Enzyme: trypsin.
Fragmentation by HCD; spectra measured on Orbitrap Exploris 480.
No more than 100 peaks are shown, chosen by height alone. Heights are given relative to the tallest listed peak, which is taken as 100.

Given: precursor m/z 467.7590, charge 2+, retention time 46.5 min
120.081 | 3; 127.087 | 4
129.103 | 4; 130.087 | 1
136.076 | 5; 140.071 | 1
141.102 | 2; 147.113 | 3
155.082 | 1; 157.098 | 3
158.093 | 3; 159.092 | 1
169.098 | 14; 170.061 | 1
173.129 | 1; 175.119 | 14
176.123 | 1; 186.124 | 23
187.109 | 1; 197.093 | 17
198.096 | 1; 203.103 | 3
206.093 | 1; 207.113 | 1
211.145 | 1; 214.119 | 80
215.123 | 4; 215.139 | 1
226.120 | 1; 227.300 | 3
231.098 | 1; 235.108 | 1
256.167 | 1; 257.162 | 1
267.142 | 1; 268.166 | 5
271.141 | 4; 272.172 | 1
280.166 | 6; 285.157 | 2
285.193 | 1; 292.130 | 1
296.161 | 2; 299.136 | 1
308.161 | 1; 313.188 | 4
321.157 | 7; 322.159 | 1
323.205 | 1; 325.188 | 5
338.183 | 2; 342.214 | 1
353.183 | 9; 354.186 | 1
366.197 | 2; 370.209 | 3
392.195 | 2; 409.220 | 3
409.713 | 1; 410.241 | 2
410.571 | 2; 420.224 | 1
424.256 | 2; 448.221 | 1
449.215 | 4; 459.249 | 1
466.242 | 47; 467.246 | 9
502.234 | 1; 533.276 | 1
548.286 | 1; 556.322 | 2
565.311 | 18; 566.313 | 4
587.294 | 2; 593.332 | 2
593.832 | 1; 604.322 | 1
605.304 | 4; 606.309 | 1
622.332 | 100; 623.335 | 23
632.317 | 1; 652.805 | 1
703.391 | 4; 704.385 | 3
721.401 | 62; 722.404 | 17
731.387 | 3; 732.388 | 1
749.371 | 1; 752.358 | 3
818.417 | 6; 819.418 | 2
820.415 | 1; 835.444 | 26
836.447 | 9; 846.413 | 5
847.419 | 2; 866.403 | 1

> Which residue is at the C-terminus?
R (arginine).

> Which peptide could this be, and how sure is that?
VNVGVGAYR, 99%

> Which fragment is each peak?
mz,ion
129.103,internal-VG-CO
136.076,Y immonium
157.098,internal-VG
158.093,y1-NH3
175.119,y1
176.123,y1 M+1
186.124,a2
197.093,b2-NH3
198.096,b2-NH3 M+1
207.113,internal-AY-CO
214.119,b2
215.123,b2 M+1
235.108,internal-AY
256.167,internal-VGV
271.141,internal-NVG
285.157,internal-GVGA
285.193,a3
292.130,internal-GAY
296.161,b3-NH3
313.188,b3
321.157,y2-NH3
322.159,y2-NH3 M+1
338.183,y2
342.214,a4
353.183,b4-NH3
354.186,b4-NH3 M+1
370.209,b4
392.195,y3-NH3
409.220,y3
409.713,y8-NH3²⁺
449.215,y4-NH3
459.249,prec-NH3²⁺
548.286,y5-NH3
565.311,y5
566.313,y5 M+1
605.304,y6-NH3
606.309,y6-NH3 M+1
622.332,y6
623.335,y6 M+1
721.401,y7
722.404,y7 M+1
818.417,y8-NH3
819.418,y8-NH3 M+1
820.415,y8-NH3 M+2
835.444,y8
836.447,y8 M+1

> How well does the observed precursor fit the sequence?
The error is +0.2 ppm relative to the theoretical m/z of 467.7589.

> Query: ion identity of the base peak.
The ion at m/z 622.332 is y6, corresponding to the last 6 residues (GVGAYR), charge 1+.

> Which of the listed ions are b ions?
b2, b3 and b4.

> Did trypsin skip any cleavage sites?
None.